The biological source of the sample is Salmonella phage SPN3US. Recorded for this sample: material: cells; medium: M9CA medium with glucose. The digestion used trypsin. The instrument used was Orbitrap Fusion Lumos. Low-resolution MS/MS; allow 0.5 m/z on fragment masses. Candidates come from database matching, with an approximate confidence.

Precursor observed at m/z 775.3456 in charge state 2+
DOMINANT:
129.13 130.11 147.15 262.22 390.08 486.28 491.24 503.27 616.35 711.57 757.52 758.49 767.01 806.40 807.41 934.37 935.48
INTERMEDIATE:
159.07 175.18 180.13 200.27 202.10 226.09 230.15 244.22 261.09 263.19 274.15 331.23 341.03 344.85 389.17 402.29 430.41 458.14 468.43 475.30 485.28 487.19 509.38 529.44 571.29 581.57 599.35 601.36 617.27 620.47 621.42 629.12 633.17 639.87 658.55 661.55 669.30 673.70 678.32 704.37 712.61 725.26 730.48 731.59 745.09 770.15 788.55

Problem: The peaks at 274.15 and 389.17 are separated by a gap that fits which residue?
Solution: Difference 115.02, in line with aspartate (D) (residue mass 115.03).

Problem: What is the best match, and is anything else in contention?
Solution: TGDDNIKWENDDK
Confidence: firm
Lower-ranked matches: none close

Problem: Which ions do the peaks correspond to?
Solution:
mz,ion
129.13,y1-H2O+
147.15,y1+
262.22,y2+
274.15,b3+
389.17,b4+
475.30,a5+
485.28,b5-H2O+
491.24,y4+
503.27,b5+
581.57,y9++
616.35,b6+
806.40,y6+
934.37,y7+

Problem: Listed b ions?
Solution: b3, b4, b5 and b6.

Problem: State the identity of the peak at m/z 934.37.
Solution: Peak at m/z 934.37, assigned y7+: the last 7 residues (KWENDDK), charge 1+.

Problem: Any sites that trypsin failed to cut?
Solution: The peptide has 1, after K7.